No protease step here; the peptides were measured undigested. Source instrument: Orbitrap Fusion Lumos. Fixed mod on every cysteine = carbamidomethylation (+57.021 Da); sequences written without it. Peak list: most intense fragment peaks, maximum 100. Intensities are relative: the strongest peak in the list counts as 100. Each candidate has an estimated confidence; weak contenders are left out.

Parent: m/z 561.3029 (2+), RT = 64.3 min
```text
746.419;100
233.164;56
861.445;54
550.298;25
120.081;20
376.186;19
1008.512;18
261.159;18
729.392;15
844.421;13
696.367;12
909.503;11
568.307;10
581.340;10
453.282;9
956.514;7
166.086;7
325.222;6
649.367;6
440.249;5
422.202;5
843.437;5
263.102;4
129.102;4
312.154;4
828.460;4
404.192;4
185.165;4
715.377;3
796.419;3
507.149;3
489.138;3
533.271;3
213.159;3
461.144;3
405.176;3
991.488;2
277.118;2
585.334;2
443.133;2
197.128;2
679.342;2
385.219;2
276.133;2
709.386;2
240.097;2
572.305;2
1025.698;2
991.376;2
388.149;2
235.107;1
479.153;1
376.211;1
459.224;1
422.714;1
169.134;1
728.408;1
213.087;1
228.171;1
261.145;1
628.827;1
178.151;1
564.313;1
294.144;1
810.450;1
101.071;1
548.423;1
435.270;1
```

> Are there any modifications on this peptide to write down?
Nope.

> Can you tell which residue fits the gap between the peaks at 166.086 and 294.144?
Observed 128.058, residue mass 128.059, matched to glutamine (Q).

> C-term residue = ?
F = phenylalanine.

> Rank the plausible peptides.
IFDPVKQQF (almost certain)

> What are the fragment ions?
imm(Q) = 101.07; imm(F) = 120.08; y1 = 166.09; PV-28 internal = 169.13; PV internal = 197.13; DP internal = 213.09; VK internal = 228.17; a2 = 233.16; FD-28 internal = 235.11; b2 = 261.16; FD internal = 263.10; y2-18 = 276.13; y2-17 = 277.12; y2 = 294.14; DPV internal = 312.15; PVK internal = 325.22; b3 = 376.19; KQQ internal = 385.22; y3-18 = 404.19; y3-17 = 405.18; y3 = 422.20; y7-17^2+ = 422.71; DPVK internal = 440.25; PVKQ internal = 453.28; FDPV internal = 459.22; y4-17 = 533.27; y4 = 550.30; b5 = 572.31; PVKQQ internal = 581.34; y5 = 649.37; y6-17 = 729.39; y6 = 746.42; b7-18 = 810.45; b7 = 828.46; y7-18 = 843.44; y7-17 = 844.42; y7 = 861.45; b8 = 956.51; y8-17 = 991.49; y8 = 1008.51